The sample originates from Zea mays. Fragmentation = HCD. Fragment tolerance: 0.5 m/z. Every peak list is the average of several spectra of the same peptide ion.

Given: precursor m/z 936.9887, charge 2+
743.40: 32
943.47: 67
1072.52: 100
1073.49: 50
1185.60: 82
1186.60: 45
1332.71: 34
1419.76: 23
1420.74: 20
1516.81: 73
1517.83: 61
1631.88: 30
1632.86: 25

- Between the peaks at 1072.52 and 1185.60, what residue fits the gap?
  The gap is 113.08, which matches leucine or isoleucine (L/I), residue mass 113.08.

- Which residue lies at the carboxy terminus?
  Residue: arginine (R).

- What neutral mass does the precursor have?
  Taking the proton mass 1.00728 off the m/z and then multiplying by 2 gives 1871.963 Da.

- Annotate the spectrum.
  743.40 y6 | 943.47 y8 | 1072.52 y9 | 1185.60 y10 | 1332.71 y11 | 1419.76 y12 | 1516.81 y13 | 1631.88 y14 | 1073.49 y9 M+1 | 1186.60 y10 M+1 | 1420.74 y12 M+1 | 1517.83 y13 M+1 | 1632.86 y14 M+1

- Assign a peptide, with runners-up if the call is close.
  1. LQDPSFLEEAQLIDVR | high

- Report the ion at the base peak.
  At m/z 1072.52 the ion is y9, which denotes the last 9 residues (EEAQLIDVR), charge 1+.